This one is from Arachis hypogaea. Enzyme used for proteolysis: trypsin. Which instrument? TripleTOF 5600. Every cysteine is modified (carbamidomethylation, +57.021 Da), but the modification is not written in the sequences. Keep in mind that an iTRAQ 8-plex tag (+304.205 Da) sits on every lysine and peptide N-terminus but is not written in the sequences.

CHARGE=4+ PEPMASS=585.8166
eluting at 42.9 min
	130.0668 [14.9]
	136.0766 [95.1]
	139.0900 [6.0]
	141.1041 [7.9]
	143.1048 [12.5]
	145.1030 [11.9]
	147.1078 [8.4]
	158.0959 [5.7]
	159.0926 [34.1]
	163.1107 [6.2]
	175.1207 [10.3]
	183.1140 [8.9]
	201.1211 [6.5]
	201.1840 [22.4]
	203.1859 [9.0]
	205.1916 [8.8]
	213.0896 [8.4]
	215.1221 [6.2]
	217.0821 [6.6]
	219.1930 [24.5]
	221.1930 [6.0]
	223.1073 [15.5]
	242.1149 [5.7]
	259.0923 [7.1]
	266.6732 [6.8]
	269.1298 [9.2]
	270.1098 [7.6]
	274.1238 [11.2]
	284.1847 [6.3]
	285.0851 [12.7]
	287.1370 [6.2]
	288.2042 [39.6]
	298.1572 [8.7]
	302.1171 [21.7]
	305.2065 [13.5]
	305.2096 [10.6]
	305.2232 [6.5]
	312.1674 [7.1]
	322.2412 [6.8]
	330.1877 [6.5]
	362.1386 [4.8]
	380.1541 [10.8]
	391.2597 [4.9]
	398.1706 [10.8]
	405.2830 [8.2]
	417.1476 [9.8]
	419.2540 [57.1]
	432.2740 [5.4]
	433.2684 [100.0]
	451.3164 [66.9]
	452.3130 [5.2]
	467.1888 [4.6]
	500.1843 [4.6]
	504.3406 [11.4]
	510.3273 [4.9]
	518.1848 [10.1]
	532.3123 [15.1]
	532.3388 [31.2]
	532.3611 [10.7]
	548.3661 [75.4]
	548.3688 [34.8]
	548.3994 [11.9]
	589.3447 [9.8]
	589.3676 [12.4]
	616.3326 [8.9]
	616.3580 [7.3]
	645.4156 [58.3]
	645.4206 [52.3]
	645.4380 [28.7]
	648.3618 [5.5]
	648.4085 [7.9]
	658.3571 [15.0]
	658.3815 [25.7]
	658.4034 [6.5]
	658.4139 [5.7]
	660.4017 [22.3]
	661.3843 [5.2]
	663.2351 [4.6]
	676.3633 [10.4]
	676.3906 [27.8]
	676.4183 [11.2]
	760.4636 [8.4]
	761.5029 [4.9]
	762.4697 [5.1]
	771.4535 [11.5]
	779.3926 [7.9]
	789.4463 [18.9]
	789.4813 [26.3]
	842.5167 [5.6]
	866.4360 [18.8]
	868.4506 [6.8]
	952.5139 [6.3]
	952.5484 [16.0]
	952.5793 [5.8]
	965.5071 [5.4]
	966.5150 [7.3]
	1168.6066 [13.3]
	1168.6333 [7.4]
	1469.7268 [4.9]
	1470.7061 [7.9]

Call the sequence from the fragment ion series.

Neutral precursor mass: 2339.237 Da, from m/z 585.8166 at charge 4+.

Series: y; read from: C-terminus; start: water plus a proton (19.018):
y1 451.3164: +432.2986 = K(+304.21)
y2 548.3688: +97.0524 = P
y3 645.4206: +97.0518 = P
From the last y ion to the intact peptide (MH+): 1694.82 = an unread stretch

For the b series, read from the N-terminus and start from a proton (1.007):
b1 433.2684: +432.2611 = Q with the terminal +304.21
b2 532.3388: +99.0704 = V
b3 589.3676: +57.0288 = G
b4 676.3906: +87.0230 = S
b5 789.4813: +113.0907 = L/I
b6 952.5484: +163.0671 = Y
b8 1168.6066: +216.0582 = possibly D + T, or E + S
b10 1469.7268: +301.1202 = possibly D + W

From b 1469.7268, y 645.4206 and the neutral mass: 226.10 = possibly E + P

Reading, N- to C-terminus: QVGSLY{216.0582}{301.1202}{226.10}PPK (unresolved stretches are given as masses). Mass does not tell L from I, so L stands for either.

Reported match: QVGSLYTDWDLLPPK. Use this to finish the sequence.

216.0582 = TD (calculated 216.075)
301.1202 = WD (calculated 301.106)
226.10 = LL (calculated 226.168)
Its calculated mass is 2339.299 Da, and the precursor gives 2339.237.

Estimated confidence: 0.99
Peak identities: b_1+ = 433.27, imm(Y) = 136.08, y_1+ = 451.32, y_3+ = 645.42, y_2+ = 548.37, imm(W) = 159.09, b_2+ = 532.34, b_4+ = 676.39, b_5+ = 789.48, b_4-H2O+ = 658.38, b_6+ = 952.55, b_8+ = 1168.61, b_3+ = 589.37, b_5-H2O+ = 771.45, a_2+ = 504.34, whole tag = 305.21, int(TDWD) = 518.18, a_1+ = 405.28, b_10+ = 1469.73